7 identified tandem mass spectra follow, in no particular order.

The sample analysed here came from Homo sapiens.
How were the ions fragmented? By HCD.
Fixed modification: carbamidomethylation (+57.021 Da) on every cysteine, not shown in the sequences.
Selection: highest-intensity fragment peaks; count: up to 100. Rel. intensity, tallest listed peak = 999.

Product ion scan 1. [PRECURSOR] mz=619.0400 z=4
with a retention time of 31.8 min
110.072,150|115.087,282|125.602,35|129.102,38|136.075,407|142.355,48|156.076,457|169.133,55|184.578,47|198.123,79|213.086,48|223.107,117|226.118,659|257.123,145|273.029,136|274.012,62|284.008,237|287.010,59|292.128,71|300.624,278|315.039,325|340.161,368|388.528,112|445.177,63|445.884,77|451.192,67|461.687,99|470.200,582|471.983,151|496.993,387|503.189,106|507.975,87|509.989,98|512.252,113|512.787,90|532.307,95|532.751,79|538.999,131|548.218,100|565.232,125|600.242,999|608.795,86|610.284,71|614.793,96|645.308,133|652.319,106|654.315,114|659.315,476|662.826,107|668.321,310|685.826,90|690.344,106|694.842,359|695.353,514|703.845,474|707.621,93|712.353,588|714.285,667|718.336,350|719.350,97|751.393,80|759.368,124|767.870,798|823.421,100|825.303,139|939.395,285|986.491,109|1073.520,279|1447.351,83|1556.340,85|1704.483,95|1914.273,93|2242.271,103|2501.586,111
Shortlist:
1. VPGNFHVSTHSATAQPQNPDMTH (firm)
Assigned peaks: 110.072 = imm(H), 156.076 = y1, 169.133 = a2, 198.123 = QP-CO internal, 213.086 = PD internal, 226.118 = QP internal, 257.123 = y2, 300.624 = y5 2+, 340.161 = PQN internal, 388.528 = b11 3+, 445.177 = PDMT internal, 445.884 = b13 3+, 461.687 = y8-NH3 2+, 470.200 = y8 2+, 503.189 = y4, 512.252 = b15 3+, 600.242 = y5, 608.795 = b12-H2O 2+, 652.319 = b6, 659.315 = b13-H2O 2+, 668.321 = b13 2+, 694.842 = b14-H2O 2+, 703.845 = b14 2+, 714.285 = y6, 751.393 = b7, 767.870 = b15 2+, 939.395 = y8

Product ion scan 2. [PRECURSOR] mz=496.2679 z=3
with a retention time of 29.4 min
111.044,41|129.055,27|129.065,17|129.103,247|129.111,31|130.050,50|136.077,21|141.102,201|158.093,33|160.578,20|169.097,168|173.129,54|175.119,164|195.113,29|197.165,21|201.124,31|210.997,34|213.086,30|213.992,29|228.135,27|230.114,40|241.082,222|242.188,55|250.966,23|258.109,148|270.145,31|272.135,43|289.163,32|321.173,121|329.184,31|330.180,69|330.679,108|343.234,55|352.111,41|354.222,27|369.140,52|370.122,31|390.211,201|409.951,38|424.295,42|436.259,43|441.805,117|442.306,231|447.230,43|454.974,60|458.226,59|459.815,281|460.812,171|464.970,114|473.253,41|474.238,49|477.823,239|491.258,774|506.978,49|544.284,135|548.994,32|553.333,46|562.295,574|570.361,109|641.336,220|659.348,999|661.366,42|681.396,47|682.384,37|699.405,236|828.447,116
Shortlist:
1. KLTVQEEPATTNR (firm)
Assigned peaks: 141.102 = PA-CO internal, 158.093 = y1-NH3, 169.097 = PA internal, 173.129 = TV-CO internal, 175.119 = y1, 201.124 = TV internal, 228.135 = VQ internal, 230.114 = QE-CO internal, 242.188 = b2, 258.109 = QE internal, 270.145 = PAT internal, 272.135 = y2-NH3, 289.163 = y2, 321.173 = y6-H2O 2+, 329.184 = TVQ internal, 330.180 = y6 2+, 343.234 = b3, 390.211 = y3, 424.295 = b4-H2O, 442.306 = b4, 458.226 = TVQE internal, 473.253 = y4-H2O, 491.258 = y4, 544.284 = y5-H2O, 553.333 = b5-NH3, 562.295 = y5, 570.361 = b5, 641.336 = y6-H2O, 659.348 = y6, 681.396 = b6-H2O, 682.384 = b6-NH3, 699.405 = b6, 828.447 = b7

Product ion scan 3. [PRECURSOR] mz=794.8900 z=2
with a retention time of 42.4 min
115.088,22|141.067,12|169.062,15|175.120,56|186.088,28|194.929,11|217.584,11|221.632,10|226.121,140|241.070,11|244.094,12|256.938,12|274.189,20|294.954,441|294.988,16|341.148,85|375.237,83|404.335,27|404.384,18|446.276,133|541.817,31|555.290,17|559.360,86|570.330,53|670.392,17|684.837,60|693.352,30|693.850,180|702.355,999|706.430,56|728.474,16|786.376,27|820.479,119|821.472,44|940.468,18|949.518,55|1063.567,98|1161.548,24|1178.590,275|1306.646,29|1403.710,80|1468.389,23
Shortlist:
1. ANPQDNENFIATVR (good)
Assigned peaks: 169.062 = b2-NH3, 175.120 = y1, 186.088 = b2, 226.121 = PQ internal, 244.094 = QD internal, 274.189 = y2, 341.148 = PQD internal, 375.237 = y3, 446.276 = y4, 559.360 = y5, 693.352 = y12-H2O 2+, 702.355 = y12 2+, 706.430 = y6, 786.376 = p-NH3 2+, 820.479 = y7, 949.518 = y8, 1063.567 = y9, 1178.590 = y10, 1306.646 = y11, 1403.710 = y12

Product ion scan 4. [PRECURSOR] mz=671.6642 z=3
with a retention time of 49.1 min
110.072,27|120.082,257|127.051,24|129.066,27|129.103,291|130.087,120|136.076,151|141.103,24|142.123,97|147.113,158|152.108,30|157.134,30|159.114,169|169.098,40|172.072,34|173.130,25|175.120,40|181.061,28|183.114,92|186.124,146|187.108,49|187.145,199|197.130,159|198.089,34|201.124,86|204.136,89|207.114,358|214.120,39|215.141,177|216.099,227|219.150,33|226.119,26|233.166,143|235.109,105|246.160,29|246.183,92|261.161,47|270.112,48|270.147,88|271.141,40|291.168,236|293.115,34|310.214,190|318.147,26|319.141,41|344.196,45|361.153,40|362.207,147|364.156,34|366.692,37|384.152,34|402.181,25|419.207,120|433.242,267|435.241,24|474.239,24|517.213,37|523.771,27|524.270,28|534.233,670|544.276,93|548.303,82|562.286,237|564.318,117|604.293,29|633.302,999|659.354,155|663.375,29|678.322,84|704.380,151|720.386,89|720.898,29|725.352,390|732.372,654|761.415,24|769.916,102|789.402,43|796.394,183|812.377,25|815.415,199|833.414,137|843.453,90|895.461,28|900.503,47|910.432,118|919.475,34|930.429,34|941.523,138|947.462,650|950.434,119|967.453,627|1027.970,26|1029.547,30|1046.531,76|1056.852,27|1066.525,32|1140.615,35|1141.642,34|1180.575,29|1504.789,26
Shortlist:
1. RFDDVVTNVGNAYEAASGK (firm)
Assigned peaks: 120.082 = imm(F), 129.103 = y1-H2O, 130.087 = y1-NH3, 136.076 = imm(Y), 147.113 = y1, 172.072 = GN internal, 173.130 = VT-CO internal, 183.114 = VT-H2O internal, 186.124 = y2-H2O, 187.108 = y2-NH3, 198.089 = TN-H2O internal, 201.124 = VT internal, 204.136 = y2, 207.114 = AY-CO internal, 214.120 = NV internal, 216.099 = TN internal, 235.109 = AY internal, 271.141 = NVG internal, 291.168 = y3, 293.115 = YE internal, 344.196 = y4-H2O, 362.207 = y4, 366.692 = b6 2+, 402.181 = b3-NH3, 419.207 = b3, 433.242 = y5, 474.239 = b8 2+, 517.213 = b4-NH3, 523.771 = b9 2+, 524.270 = b9 2+ isotope, 534.233 = b4, 544.276 = y6-H2O, 562.286 = y6, 633.302 = b5, 704.380 = a6, 725.352 = y7, 732.372 = b6, 796.394 = y8, 815.415 = b7-H2O, 833.414 = b7, 910.432 = y9, 919.475 = a8, 930.429 = b8-NH3, 947.462 = b8, 950.434 = y10-NH3, 967.453 = y10, 1046.531 = b9, 1066.525 = y11, 1180.575 = y12

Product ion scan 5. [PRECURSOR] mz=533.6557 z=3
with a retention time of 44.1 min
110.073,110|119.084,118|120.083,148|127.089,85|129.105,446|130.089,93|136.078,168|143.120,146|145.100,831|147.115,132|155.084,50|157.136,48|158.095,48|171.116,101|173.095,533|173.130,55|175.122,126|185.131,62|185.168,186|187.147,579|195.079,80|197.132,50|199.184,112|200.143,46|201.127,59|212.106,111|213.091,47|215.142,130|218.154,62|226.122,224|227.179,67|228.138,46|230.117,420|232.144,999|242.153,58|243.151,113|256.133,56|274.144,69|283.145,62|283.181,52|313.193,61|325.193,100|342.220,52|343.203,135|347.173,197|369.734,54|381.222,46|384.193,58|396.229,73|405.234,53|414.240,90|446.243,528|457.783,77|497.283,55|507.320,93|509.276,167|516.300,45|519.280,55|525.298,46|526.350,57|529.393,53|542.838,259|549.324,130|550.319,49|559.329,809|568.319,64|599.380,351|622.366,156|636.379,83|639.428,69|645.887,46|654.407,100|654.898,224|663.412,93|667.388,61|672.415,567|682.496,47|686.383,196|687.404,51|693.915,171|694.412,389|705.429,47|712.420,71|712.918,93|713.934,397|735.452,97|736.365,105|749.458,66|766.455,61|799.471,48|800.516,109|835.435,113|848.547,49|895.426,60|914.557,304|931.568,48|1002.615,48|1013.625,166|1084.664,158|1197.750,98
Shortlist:
1. TATQLAVNKIKEIAV (firm)
Assigned peaks: 145.100 = a2, 155.084 = b2-H2O, 173.095 = b2, 256.133 = b3-H2O, 274.144 = b3, 384.193 = b4-H2O, 457.783 = y8 2+, 507.320 = y9 2+, 542.838 = y10 2+, 568.319 = b6-H2O, 599.380 = y11 2+, 654.407 = y6-H2O, 654.898 = y12-NH3 2+, 663.412 = y12 2+, 667.388 = b7-H2O, 705.429 = y13-NH3 2+, 713.934 = y13 2+, 749.458 = y14 2+, 800.516 = y7, 914.557 = y8, 1013.625 = y9, 1084.664 = y10, 1197.750 = y11

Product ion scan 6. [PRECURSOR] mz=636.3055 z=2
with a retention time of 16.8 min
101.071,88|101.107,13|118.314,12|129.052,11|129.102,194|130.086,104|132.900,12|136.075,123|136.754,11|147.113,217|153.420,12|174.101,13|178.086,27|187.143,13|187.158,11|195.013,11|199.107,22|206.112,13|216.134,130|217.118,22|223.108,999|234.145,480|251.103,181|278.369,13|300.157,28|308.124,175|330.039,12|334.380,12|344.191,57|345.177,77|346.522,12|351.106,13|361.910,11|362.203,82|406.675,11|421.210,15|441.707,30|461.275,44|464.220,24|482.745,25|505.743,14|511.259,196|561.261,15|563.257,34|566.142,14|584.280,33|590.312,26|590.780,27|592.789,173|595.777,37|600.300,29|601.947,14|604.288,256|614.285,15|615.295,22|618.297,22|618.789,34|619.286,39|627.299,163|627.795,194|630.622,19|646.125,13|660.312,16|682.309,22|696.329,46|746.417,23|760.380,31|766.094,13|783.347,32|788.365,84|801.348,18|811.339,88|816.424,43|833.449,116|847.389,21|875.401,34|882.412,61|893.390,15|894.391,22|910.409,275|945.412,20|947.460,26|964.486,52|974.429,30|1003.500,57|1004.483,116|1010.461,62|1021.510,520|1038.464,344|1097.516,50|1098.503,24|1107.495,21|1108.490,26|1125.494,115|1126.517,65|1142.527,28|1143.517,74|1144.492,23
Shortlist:
1. SYGMSREVQSK (firm)
Assigned peaks: 101.071 = imm(Q), 101.107 = imm(K), 129.102 = y1-H2O, 130.086 = y1-NH3, 136.075 = imm(Y), 147.113 = y1, 216.134 = y2-H2O, 217.118 = y2-NH3, 223.108 = a2, 234.145 = y2, 251.103 = b2, 308.124 = b3, 344.191 = y3-H2O, 345.177 = y3-NH3, 362.203 = y3, 461.275 = y4, 482.745 = y8 2+, 511.259 = y9 2+, 563.257 = b10 2+, 584.280 = y10-NH3 2+, 590.312 = y5, 592.789 = y10 2+, 627.299 = p-H2O 2+, 627.795 = p-NH3 2+, 746.417 = y6, 783.347 = a7, 811.339 = b7, 816.424 = y7-NH3, 833.449 = y7, 882.412 = a8, 893.390 = b8-NH3, 910.409 = b8, 947.460 = y8-NH3, 964.486 = y8, 1003.500 = y9-H2O, 1004.483 = y9-NH3, 1021.510 = y9, 1038.464 = b9, 1107.495 = b10-H2O, 1108.490 = b10-H2O isotope, 1125.494 = b10

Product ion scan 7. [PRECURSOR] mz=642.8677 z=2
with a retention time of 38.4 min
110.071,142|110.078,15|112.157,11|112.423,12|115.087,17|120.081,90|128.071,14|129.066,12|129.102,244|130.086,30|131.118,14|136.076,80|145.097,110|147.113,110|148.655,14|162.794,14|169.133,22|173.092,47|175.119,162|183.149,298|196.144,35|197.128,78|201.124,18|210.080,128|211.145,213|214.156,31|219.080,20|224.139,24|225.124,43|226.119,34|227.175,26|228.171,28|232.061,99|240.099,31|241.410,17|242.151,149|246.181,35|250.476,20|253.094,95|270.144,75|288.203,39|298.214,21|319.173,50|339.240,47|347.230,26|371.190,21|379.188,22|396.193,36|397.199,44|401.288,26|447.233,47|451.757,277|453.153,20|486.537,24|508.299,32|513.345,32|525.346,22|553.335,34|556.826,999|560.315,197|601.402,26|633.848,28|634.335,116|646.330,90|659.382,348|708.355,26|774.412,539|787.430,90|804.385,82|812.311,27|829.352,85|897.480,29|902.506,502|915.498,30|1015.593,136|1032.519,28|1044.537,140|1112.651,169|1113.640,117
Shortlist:
1. TAPLKDVLQGSR (firm)
Assigned peaks: 145.097 = a2, 173.092 = b2, 175.119 = y1, 183.149 = PL-CO internal, 211.145 = PL internal, 242.151 = a3, 270.144 = b3, 319.173 = y3, 339.240 = PLK internal, 447.233 = y4, 451.757 = y8 2+, 508.299 = y9 2+, 553.335 = PLKDV internal, 556.826 = y10 2+, 560.315 = y5, 659.382 = y6, 774.412 = y7, 902.506 = y8, 1015.593 = y9, 1112.651 = y10